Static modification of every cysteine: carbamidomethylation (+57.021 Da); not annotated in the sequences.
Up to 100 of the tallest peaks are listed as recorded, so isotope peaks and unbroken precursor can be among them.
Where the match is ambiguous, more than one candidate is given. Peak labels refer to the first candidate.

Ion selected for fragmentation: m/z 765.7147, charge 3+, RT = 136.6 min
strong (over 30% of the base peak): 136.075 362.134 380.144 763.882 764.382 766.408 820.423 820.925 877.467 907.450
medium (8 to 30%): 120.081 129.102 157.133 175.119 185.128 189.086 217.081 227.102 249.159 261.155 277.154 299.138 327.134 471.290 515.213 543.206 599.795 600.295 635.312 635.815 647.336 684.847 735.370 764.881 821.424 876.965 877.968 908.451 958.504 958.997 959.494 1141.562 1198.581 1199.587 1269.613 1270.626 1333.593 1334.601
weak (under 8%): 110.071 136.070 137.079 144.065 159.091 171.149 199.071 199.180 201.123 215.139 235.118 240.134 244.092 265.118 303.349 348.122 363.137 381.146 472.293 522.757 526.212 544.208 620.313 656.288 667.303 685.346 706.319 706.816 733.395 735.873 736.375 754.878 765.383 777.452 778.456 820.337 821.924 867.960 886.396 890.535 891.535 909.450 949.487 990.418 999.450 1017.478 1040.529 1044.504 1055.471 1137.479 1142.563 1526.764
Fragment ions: y1 +R = 175.119, y5 = 647.336, y7 +PY = 907.450, y8 +H = 1044.504, y8(2+) = 522.757, y9 +P = 1141.562, y10 +G = 1198.581, y10(2+) = 599.795, y11 +A = 1269.613, y11(2+) = 635.312, y12(2+) +V = 684.847, y13(2+) +T = 735.370, y14 +G = 1526.764, y14(2+) = 763.882, y15(2+) +I = 820.423, y16(2+) +I = 876.965, y17(2+) +Y = 958.504, b2 +DT = 217.081, b3 +Y = 380.144, b4 +Y = 543.206, b5 +I = 656.288, y14-H2O(2+) = 754.878, y16-H2O(2+) = 867.960, y17-H2O(2+) = 949.487, b2-H2O = 199.071, b3-H2O = 362.134, a2 = 189.086, a4 = 515.213, int. TV = 201.123, int. PH = 235.118, int. YI-CO = 249.159, int. TY = 265.118, int. YI = 277.154, int. YY-CO = 299.138, int. YY = 327.134, immonium H = 110.071, immonium Y = 136.075, immonium Y 13C = 137.079, b3-H2O 13C = 363.137, b3 13C = 381.146, b4 13C = 544.208, y10(2+) 13C = 600.295, y11(2+) 13C = 635.815, y12(2+) 13C = 685.346, y13(2+) 13C = 735.873, y13(2+) 13C2 = 736.375, y14(2+) 13C = 764.382, y14(2+) 13C2 = 764.881, y14(2+) 13C3 = 765.383, y15(2+) 13C = 820.925, y15(2+) 13C2 = 821.424, y15(2+) 13C3 = 821.924, y16(2+) 13C = 877.467, y16(2+) 13C2 = 877.968, y7 13C = 908.451, y7 13C2 = 909.450, y17(2+) 13C = 958.997, y17(2+) 13C2 = 959.494, y9 13C = 1142.563, y10 13C = 1199.587, y11 13C = 1270.626
Call: DTYYIIGTVAGPHPYPMMIR, near certain, 99%
Formula: C106H159N25O28S2
Monoisotopic mass: 2294.1228 Da
Mass error: -0.2 ppm
Matched intensity: 81%
Bonds covered: 14 of 19
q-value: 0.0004
Order taken from the database: D1-T2, P14-Y15, P16-I19

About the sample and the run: Sample details: organism: microbial mat metagenome (Epsilon- and Gammaproteobacteria); material: filamentous microbial biofilm; setting: shallow-water marine gas vent, about 3 m depth; extract: total protein, Laemmli buffer and urea, in-gel trypsin digest; method: label-free nanoLC-MS/MS, C18, Q Exactive HF, data-dependent acquisition. Enzymatic digestion was performed using trypsin.